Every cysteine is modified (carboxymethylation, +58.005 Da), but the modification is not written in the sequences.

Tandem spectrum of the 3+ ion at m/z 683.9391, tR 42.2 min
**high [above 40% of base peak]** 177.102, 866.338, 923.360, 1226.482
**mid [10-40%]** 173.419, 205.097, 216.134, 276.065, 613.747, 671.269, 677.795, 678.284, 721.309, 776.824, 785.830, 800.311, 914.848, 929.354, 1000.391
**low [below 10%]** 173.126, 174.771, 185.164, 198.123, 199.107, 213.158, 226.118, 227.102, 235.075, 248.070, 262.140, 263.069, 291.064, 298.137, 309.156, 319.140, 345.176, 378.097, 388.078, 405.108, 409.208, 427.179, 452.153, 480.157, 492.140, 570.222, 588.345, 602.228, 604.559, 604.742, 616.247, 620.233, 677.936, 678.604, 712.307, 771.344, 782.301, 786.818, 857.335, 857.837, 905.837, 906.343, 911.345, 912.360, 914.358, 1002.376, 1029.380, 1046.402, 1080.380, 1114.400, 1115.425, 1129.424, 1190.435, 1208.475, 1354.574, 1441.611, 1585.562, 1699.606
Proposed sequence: GFNCESKPEAEETCFDK - 0.99
Modified residues: only the fixed ones
Formula: C85H124N20O35S2
Monoisotopic mass: 2048.7979 Da
Precursor mass error: -1.2 ppm
Matched intensity: 87%
Bond coverage: 14 of 16
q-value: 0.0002
Protein: Fibronectin (FN1, P02751)
Fragment assignments: {"177.102": "a2+", "198.123": "SK-H2O internal", "199.107": "PE-CO internal", "205.097": "b2+", "216.134": "SK internal", "227.102": "PE internal", "235.075": "TC-CO internal", "248.070": "NC-CO internal", "262.140": "y2+", "263.069": "TC internal", "276.065": "NC internal", "291.064": "CE internal", "298.137": "PEA internal", "319.140": "b3+", "345.176": "ESK internal", "378.097": "CES internal", "405.108": "NCE internal", "409.208": "y3+", "427.179": "PEAE internal", "480.157": "b4+", "492.140": "NCES internal", "570.222": "y4+", "604.742": "y10-H2O++", "613.747": "y10++", "671.269": "y5+", "677.795": "y11++", "677.936": "precursor-H2O+++", "712.307": "y12-H2O++", "721.309": "y12++", "776.824": "y13-H2O++", "782.301": "y6-H2O+", "785.830": "y13++", "800.311": "y6+", "857.335": "y14-H2O++", "857.837": "y14-H2O++ iso1", "866.338": "y14++", "911.345": "y7-H2O+", "914.358": "y15-H2O++", "914.848": "y15-NH3++", "923.360": "y15++", "929.354": "y7+", "1000.391": "y8+", "1129.424": "y9+", "1208.475": "y10-H2O+", "1226.482": "y10+", "1354.574": "y11+", "1441.611": "y12+"}

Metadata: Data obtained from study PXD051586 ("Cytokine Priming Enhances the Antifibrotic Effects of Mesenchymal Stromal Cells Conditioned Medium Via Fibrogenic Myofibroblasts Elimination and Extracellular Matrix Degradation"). Derived from Homo sapiens. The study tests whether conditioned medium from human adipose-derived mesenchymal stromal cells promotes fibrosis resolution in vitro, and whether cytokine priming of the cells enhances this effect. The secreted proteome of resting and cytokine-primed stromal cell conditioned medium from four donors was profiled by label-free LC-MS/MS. Conditions of this sample: strain: adipose-derived mesenchymal stromal cells; material: conditioned medium; treatment: none (resting); extract: proteins retained on 3 kDa filter. Digestion protease: trypsin. Analysis was carried out on Orbitrap Fusion.